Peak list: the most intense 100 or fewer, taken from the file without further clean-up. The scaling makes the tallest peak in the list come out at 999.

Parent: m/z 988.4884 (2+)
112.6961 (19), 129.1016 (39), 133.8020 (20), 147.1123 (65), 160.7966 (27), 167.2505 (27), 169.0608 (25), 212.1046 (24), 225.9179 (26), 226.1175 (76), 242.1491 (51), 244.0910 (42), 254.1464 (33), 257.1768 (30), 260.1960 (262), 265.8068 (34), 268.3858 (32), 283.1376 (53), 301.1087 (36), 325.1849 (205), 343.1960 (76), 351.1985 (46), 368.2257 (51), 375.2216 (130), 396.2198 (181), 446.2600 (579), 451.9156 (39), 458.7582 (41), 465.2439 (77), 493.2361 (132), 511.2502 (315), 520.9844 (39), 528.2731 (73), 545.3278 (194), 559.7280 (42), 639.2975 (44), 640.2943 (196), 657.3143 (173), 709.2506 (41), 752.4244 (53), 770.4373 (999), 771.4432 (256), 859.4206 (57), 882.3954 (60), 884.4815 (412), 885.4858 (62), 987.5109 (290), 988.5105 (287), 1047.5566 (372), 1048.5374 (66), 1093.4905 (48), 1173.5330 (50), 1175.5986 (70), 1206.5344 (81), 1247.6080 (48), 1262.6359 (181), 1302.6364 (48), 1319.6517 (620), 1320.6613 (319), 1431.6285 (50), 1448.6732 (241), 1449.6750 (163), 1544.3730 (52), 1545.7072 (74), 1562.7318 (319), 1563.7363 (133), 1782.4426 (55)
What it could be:
1. AGLTANEGSQYNPQVADLK (prob. 99%)
Mods: none | Calculated monoisotopic mass: 1974.9647 Da | Error: -1.2 ppm | Share of listed intensity explained: 69% | Bond coverage: 14 of 18 | Taxon: Homo sapiens | Precursor neutral mass: 1974.962 Da
Fragment ions:
* 147.1123 = y1
* 260.1960 = y2
* 375.2216 = y3
* 446.2600 = y4
* 545.3278 = y5
* 770.4373 = y7
* 884.4815 = y8
* 1175.5986 = y10
* 1262.6359 = y11
* 1319.6517 = y12
* 1562.7318 = y14
* 242.1491 = b3
* 343.1960 = b4
* 528.2731 = b6
* 657.3143 = b7
* 1206.5344 = b12
* 129.1016 = y1-H2O
* 752.4244 = y7-H2O
* 1302.6364 = y12-NH3
* 1545.7072 = y14-NH3
* 325.1849 = b4-H2O
* 396.2198 = b5-H2O
* 511.2502 = b6-NH3
* 640.2943 = b7-NH3
* 226.1175 = int(PQ)
* 244.0910 = int(NE)
* 771.4432 = y7 isotope
* 885.4858 = y8 isotope
* 1320.6613 = y12 isotope
* 1563.7363 = y14 isotope

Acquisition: The sample was taken from Homo sapiens. Fragmentation = HCD.